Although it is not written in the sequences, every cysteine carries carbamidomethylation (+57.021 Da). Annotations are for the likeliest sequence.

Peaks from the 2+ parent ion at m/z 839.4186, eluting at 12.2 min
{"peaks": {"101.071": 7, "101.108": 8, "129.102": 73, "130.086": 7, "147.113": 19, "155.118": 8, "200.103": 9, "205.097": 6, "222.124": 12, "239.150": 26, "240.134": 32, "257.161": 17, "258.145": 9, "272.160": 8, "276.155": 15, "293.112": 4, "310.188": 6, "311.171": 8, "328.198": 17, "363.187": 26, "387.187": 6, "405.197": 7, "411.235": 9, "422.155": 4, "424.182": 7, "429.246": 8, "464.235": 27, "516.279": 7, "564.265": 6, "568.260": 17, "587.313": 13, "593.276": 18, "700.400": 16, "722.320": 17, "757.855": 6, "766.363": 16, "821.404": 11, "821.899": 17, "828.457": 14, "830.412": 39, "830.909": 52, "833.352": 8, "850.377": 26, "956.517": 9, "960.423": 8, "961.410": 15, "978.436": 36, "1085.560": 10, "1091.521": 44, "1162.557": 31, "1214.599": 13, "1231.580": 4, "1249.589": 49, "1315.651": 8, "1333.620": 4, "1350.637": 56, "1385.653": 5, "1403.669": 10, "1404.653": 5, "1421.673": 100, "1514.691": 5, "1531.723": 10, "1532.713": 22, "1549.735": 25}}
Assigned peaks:
147.11 → y1 +K
276.16 → y2 +E
363.19 → y3 +S
464.24 → y4 +T
593.28 → y5 +E
722.32 → y6 +E
850.38 → y7 +Q
978.44 → y8 +Q
1091.52 → y9 +L
1162.56 → y10 +A
1249.59 → y11 +S
1350.64 → y12 +T
1421.67 → y13 +A
1549.74 → y14 +Q
257.16 → b2 +KQ
328.20 → b3 +A
429.25 → b4 +T
516.28 → b5 +S
587.31 → b6 +A
700.40 → b7 +L
828.46 → b8 +Q
956.52 → b9 +Q
1085.56 → b10 +E
1214.60 → b11 +E
1315.65 → b12 +T
1531.72 → b14 +SE
766.36 → b14^2+
129.10 → y1-H2O
130.09 → y1-NH3
258.15 → y2-H2O
833.35 → y7-NH3
960.42 → y8-H2O
961.41 → y8-NH3
1231.58 → y11-H2O
1333.62 → y12-NH3
1403.67 → y13-H2O
1404.65 → y13-NH3
1532.71 → y14-NH3
239.15 → b2-H2O
240.13 → b2-NH3
310.19 → b3-H2O
311.17 → b3-NH3
411.24 → b4-H2O
1385.65 → b13-NH3
1514.69 → b14-NH3
757.86 → b14-NH3^2+
101.11 → a1
830.41 → prec-H2O^2+
830.91 → prec-NH3^2+
200.10 → internal QA
272.16 → internal SAL
101.07 → Q immonium
Candidate: KQATSALQQEETSEK
Chance of being right: 0.99
Chemical formula: C68H116N20O29
Monoisotopic mass: 1676.8217 Da
Mass error: +0.6 ppm
Bonds covered: 14 of 14
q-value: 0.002
Protein's organism: Homo sapiens
Neutral mass: 1676.823 Da

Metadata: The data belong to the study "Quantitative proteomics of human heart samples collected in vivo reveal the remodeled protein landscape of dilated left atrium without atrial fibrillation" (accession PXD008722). The sample comes from Homo sapiens. Sample conditions: material: right atrium biopsy; clinical group: mitral valve regurgitation; fraction: 6. Protease: trypsin. How were the spectra acquired? On Q Exactive, using HCD.